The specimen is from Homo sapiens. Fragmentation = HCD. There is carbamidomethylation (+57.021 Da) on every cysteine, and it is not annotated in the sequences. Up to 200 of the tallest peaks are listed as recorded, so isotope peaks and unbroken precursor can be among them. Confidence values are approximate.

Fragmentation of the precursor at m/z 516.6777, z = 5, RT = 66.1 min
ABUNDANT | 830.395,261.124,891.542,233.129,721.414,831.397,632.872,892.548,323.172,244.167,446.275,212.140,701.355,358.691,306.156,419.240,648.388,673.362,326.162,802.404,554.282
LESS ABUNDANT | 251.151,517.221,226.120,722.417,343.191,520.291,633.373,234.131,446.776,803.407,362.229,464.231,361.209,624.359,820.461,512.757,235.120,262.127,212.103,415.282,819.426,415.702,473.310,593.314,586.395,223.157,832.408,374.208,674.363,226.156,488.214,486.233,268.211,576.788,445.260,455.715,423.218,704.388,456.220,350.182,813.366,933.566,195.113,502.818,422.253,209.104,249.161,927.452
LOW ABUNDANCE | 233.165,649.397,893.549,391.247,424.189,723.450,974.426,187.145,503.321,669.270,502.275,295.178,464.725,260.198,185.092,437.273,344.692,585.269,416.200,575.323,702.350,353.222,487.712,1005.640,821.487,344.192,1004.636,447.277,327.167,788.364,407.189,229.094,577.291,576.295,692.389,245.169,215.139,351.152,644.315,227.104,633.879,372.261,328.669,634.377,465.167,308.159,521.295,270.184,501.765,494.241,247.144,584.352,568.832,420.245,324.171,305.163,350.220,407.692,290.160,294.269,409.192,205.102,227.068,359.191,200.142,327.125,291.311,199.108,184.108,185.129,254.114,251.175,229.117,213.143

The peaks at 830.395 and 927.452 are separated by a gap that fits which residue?
The spacing of 97.057 matches proline (P), whose residue mass is 97.053.

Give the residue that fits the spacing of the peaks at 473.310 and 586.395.
The gap comes to 113.085. The residue that fits is leucine or isoleucine (L/I), residue mass 113.084.

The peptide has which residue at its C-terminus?
That is lysine (K).

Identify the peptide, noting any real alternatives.
WRPNFEPPQYPYIPAHITKPK
ID confidence: very high, 99%

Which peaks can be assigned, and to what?
y2-H2O 226.16
y2 244.17
y2 iso1 245.17
int. PAH 306.16
int. PPQ 323.17
b2-NH3 326.16
b2-NH3 iso1 327.17
b2 343.19
b2 iso1 344.19
y6-H2O++ 353.22
y6++ 362.23
y3 372.26
int. PYI 374.21
b6-NH3++ 407.19
b6-NH3++ iso1 407.69
b6++ 415.70
b6++ iso1 416.20
int. IPAH 419.24
int. IPAH iso1 420.25
y11+++ 422.25
b3-NH3 423.22
int. YPY 424.19
y8-H2O++ 437.27
y8++ 446.28
y8++ iso1 446.78
y8++ iso2 447.28
b7-NH3++ 455.72
b7-NH3++ iso1 456.22
b7++ 464.23
y4 473.31
int. PPQY 486.23
int. PNFE 488.21
y9++ 502.82
y9++ iso1 503.32
b8++ 512.76
int. PAHIT 520.29
int. PAHIT iso1 521.30
b4 554.28
b9++ 576.79
b9++ iso1 577.29
y10++ 584.35
int. PNFEP 585.27
y5 586.40
y11-NH3++ 624.36
y11++ 632.87
y11++ iso1 633.37
y11++ iso2 633.88
y11++ iso3 634.38
int. PAHITK 648.39
int. PAHITK iso1 649.40
a5 673.36
a5 iso1 674.36
b5 701.36
y6 723.45
b12++ 788.36
a6 802.40
a6 iso1 803.41
b6-NH3 813.37
b6 830.40
b6 iso1 831.40
y8 891.54
y8 iso1 892.55
y8 iso2 893.55
b7 927.45
y9 1004.64
y9 iso1 1005.64

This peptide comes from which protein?
Cleavage and polyadenylation specificity factor subunit 5 (NUDT21, O43809), residues 149 to 169.

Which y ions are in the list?
y2, y3, y4, y5, y6, y8, y9, y10 and y11.